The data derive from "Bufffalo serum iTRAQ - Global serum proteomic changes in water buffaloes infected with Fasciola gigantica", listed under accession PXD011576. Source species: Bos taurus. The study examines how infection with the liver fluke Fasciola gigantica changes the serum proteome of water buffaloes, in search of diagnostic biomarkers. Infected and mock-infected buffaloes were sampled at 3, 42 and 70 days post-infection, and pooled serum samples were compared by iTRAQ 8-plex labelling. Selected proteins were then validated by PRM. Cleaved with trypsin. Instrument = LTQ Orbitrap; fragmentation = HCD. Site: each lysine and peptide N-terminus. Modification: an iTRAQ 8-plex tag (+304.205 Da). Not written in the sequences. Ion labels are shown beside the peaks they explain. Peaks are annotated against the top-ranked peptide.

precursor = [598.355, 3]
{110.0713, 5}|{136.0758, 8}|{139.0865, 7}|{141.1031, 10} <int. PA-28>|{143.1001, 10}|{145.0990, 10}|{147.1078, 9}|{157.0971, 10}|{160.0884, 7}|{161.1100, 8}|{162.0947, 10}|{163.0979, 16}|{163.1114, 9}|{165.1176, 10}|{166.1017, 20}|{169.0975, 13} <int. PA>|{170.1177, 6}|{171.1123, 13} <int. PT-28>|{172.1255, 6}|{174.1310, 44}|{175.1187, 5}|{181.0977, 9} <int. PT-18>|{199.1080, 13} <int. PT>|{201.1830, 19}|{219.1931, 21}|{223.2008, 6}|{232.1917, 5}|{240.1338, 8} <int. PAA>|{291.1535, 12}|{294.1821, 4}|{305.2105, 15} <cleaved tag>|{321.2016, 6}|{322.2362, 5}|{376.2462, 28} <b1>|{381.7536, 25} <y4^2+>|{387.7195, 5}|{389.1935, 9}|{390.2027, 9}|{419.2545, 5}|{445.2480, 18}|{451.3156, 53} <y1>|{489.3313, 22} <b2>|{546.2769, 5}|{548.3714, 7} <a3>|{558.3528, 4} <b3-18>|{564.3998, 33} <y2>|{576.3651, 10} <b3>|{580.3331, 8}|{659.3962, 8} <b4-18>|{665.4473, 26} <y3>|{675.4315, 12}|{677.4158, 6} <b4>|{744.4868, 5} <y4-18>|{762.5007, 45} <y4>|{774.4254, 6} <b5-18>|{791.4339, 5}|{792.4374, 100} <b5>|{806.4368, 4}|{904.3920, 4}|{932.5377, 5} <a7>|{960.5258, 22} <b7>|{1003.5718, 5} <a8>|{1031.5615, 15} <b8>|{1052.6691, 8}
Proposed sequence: ALSTDPAAPTLK (prob. 99%)
PTMs: only the fixed ones | Elemental formula: C66[13C]14H137N19[15N]2O24 | Backbone bonds with an ion: 10 of 11 | Measured neutral mass: 1792.043 Da | Residues whose order the peaks leave open: P6-A7